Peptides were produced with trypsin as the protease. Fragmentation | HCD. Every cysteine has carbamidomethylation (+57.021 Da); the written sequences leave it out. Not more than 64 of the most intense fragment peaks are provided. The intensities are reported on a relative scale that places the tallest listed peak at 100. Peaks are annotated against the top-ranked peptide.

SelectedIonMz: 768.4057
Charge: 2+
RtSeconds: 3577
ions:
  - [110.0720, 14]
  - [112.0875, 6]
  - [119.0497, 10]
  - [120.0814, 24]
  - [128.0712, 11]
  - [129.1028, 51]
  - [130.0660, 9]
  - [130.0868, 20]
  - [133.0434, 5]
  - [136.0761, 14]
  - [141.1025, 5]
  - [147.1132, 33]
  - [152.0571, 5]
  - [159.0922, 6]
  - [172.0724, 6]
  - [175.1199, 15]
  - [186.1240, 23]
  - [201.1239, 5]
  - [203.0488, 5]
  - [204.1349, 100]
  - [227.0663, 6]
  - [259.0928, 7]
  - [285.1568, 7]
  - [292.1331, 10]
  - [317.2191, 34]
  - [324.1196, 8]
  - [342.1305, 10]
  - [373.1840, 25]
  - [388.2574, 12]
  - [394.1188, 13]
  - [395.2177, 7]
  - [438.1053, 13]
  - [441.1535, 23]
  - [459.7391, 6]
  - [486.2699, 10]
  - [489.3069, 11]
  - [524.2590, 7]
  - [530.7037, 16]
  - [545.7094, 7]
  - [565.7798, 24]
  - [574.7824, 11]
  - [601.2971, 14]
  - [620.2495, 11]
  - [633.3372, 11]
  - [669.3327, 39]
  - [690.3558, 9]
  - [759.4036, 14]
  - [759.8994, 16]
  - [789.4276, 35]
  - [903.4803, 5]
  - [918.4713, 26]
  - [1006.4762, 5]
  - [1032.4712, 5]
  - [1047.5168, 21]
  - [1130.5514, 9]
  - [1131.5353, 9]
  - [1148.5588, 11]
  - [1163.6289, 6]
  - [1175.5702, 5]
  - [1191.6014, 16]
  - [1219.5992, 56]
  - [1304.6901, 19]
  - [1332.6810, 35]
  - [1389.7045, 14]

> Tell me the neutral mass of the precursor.
Neutral mass = 2 × (m/z − 1.00728) = 1534.797 Da.

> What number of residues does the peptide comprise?
Length: 14 residues.

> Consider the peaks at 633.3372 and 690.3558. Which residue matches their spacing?
The gap comes to 57.0186. The residue that fits is glycine (G), residue mass 57.0215.

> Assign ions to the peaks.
{"147.1132": "y1 +K", "204.1349": "y2 +G", "317.2191": "y3 +I", "388.2574": "y4 +A", "489.3069": "y5 +T", "903.4803": "y9", "1163.6289": "y11 +IF", "373.1840": "b3 +RTD", "486.2699": "b4 +I", "633.3372": "b5 +F", "690.3558": "b6 +G", "789.4276": "b7 +V", "395.2177": "b7++", "918.4713": "b8 +E", "459.7391": "b8++", "1047.5168": "b9 +E", "524.2590": "b9++", "1148.5588": "b10 +T", "574.7824": "b10++", "1219.5992": "b11 +A", "1332.6810": "b12 +I", "1389.7045": "b13 +G", "129.1028": "y1-H2O", "130.0868": "y1-NH3", "186.1240": "y2-H2O", "1130.5514": "b10-H2O", "1131.5353": "b10-NH3", "565.7798": "b10-H2O++", "601.2971": "b11-H2O++", "1191.6014": "a11", "1304.6901": "a12", "759.4036": "prec-H2O++", "759.8994": "prec-NH3++", "259.0928": "EE internal", "112.0875": "R-NH3 immonium", "120.0814": "F immonium"}

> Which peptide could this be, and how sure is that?
RTDIFGVEETAIGK (0.99)